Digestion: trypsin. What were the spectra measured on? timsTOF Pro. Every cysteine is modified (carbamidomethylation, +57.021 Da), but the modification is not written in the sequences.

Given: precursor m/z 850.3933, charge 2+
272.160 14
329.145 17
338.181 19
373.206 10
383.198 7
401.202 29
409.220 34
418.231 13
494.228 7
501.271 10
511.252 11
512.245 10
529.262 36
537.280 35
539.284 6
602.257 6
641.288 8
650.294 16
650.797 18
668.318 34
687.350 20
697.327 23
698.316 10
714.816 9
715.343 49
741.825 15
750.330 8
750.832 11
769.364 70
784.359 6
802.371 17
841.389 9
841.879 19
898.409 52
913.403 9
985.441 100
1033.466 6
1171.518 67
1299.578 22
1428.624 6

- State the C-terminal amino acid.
  It is arginine (R).

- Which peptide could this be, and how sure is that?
  SLAEQWSQ[Deamidated]TMQAYR
Est. probability: 0.99

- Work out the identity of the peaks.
  985.44 (y8), 769.36 (y6), 1171.52 (y9), 898.41 (y7), 715.34 (b6), 529.26 (b5), 537.28 (y4), 668.32 (y5), 409.22 (y3), 401.20 (b4), 697.33 (b6-18), 1299.58 (y10), 687.35 (a6), 841.88 (parent-17^2), 338.18 (y2), 650.80 (y10^2 isotope), 802.37 (b7), 329.15 (int(AEQ)), 650.29 (y10^2), 741.83 (y12-17^2), 272.16 (b3), 750.83 (y12^2 isotope), 511.25 (b5-18), 373.21 (a4), 698.32 (b6-17), 841.39 (parent-18^2), 913.40 (b8-18), 714.82 (y11^2), 750.33 (y12^2), 641.29 (y10-18^2), 383.20 (b4-18), 784.36 (b7-18), 1428.62 (y11)

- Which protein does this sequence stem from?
  Flavin-containing monooxygenase (XAT740_LOCUS46804, A0A816AA11, Adineta ricciae), residues 421 to 434 (shared; other genes: 4).

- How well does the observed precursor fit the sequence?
  Theory gives m/z 850.3909; the error is then +2.9 ppm.